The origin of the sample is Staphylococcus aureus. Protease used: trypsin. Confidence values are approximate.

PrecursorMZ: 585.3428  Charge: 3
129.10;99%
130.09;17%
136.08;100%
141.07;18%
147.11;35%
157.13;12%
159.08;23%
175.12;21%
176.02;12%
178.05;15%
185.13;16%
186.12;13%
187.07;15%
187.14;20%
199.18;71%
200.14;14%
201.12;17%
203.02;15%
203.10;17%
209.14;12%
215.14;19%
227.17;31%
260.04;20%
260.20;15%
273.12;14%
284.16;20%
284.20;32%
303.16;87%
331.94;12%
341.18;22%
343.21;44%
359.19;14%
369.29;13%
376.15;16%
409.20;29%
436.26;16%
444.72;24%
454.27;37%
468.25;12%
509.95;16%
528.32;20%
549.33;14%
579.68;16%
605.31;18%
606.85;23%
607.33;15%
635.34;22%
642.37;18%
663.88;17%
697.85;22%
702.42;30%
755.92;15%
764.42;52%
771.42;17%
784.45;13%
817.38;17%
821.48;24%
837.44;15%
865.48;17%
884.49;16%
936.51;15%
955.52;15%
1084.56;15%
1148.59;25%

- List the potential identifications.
    ILTTIKEALENGKPAR, secure

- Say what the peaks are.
  175.12 = y1 | 199.18 = a2 | 227.17 = b2 | 343.21 = y3 | 509.95 = y14(3+) | 528.32 = y5 | 579.68 = precursor-NH3(3+) | 606.85 = y11(2+) | 642.37 = y6 | 755.92 = y14-NH3(2+) | 764.42 = y14(2+) | 771.42 = y7 | 884.49 = y8 | 955.52 = y9 | 1084.56 = y10